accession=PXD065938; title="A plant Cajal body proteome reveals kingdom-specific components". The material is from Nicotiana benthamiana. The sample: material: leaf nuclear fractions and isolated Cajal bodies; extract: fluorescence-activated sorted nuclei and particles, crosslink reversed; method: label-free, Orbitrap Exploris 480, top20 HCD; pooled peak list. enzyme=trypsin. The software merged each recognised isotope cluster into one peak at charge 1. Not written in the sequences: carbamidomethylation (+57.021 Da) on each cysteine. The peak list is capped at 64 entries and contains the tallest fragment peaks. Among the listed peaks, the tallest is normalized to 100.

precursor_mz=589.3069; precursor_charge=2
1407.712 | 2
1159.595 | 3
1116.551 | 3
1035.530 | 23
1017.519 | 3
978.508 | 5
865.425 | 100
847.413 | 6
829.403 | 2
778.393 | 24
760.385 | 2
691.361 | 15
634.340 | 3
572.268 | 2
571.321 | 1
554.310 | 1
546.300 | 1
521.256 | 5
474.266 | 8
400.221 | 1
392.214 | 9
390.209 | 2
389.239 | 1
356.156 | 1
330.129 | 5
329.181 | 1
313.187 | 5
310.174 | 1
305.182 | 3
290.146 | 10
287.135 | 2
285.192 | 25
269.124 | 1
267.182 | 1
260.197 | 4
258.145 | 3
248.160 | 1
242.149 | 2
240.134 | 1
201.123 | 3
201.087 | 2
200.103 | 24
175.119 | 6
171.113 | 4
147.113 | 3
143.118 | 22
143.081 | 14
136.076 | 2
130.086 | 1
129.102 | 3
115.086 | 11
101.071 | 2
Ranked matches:
  AAGISSGLESGTK, 0.99
Chemical formula: C48H84N14O20; Theoretical neutral mass: 1176.5986 Da; Precursor mass error: +0.5 ppm; Backbone bonds with an ion: 11 of 12; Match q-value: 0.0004; Observed mass: 1176.599 Da; Order not fixed by the main ion series: none
Peaks accounted for: 147.11 = y1, 248.16 = y2, 305.18 = y3, 392.21 = y4, 521.26 = y5, 634.34 = y6, 691.36 = y7, 778.39 = y8, 865.43 = y9, 978.51 = y10, 1035.53 = y11, 143.08 = b2, 200.10 = b3, 313.19 = b4, 400.22 = b5, 129.10 = y1-18, 130.09 = y1-17, 760.39 = y8-18, 847.41 = y9-18, 1017.52 = y11-18, 115.09 = a2, 285.19 = a4, 143.12 = internal GI-28, 171.11 = internal GI, 201.12 = internal IS, 240.13 = internal GIS-18, 242.15 = internal AGI, 258.15 = internal GIS, 329.18 = internal AGIS